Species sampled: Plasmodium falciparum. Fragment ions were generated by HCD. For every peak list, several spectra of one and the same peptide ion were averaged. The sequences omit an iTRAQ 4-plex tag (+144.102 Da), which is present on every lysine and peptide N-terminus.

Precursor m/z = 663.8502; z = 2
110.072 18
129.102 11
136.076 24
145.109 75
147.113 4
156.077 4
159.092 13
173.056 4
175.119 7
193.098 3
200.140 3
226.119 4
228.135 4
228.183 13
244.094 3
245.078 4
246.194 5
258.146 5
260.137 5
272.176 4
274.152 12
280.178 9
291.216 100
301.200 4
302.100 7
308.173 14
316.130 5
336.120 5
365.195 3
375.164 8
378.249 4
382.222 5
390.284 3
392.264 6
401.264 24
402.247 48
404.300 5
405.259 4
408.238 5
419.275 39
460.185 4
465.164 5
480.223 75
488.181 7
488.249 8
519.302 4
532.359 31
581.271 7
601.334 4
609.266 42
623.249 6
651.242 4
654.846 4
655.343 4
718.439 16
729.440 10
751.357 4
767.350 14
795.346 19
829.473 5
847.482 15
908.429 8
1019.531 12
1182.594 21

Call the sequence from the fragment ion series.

The precursor is at m/z 663.8502, its charge is 2+, and its neutral mass is 1325.686 Da.

y series, C-terminal residue first, counted from water plus a proton (19.018):
y1 291.216: +272.198 = K(+144.10)
y2 419.275: +128.059 = Q
y3 532.359: +113.084 = L/I
y4 718.439: +186.080 = W
y5 847.482: +129.043 = E
y7 1019.531: +172.049 = a gap that fits D + G (order open)
From the last y ion to the whole peptide (MH+): 307.16 = Y with the terminal +144.10

With a proton (1.007) as the starting point, the b ladder from the N-terminus reads:
b1 308.173: +307.166 = Y with the terminal +144.10
b2 365.195: +57.022 = G
b3 480.223: +115.028 = D
b4 609.266: +129.043 = E
b5 795.346: +186.080 = W
b6 908.429: +113.083 = L/I
Subtracting water and the last b ion from MH+: 400.25 = a gap that fits K(+144.10) + Q (order open)

For the matched peptide, YGDEWIQK, the calculated mass is 1325.686 Da. Telling L from I takes more than these masses.

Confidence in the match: 0.99
Fragment matches:
| m/z | ion |
|---|---|
| 136.076 | immonium Y |
| 145.109 | tag ion |
| 159.092 | immonium W |
| 173.056 | GD internal |
| 245.078 | DE internal |
| 280.178 | a1 |
| 291.216 | y1 |
| 302.100 | GDE internal |
| 308.173 | b1 |
| 316.130 | EW internal |
| 365.195 | b2 |
| 401.264 | y2-H2O |
| 402.247 | y2-NH3 |
| 419.275 | y2 |
| 480.223 | b3 |
| 488.181 | GDEW internal |
| 532.359 | y3 |
| 581.271 | a4 |
| 609.266 | b4 |
| 654.846 | prec-H2O²⁺ |
| 655.343 | prec-NH3²⁺ |
| 718.439 | y4 |
| 767.350 | a5 |
| 795.346 | b5 |
| 829.473 | y5-H2O |
| 847.482 | y5 |
| 908.429 | b6 |
| 1019.531 | y7 |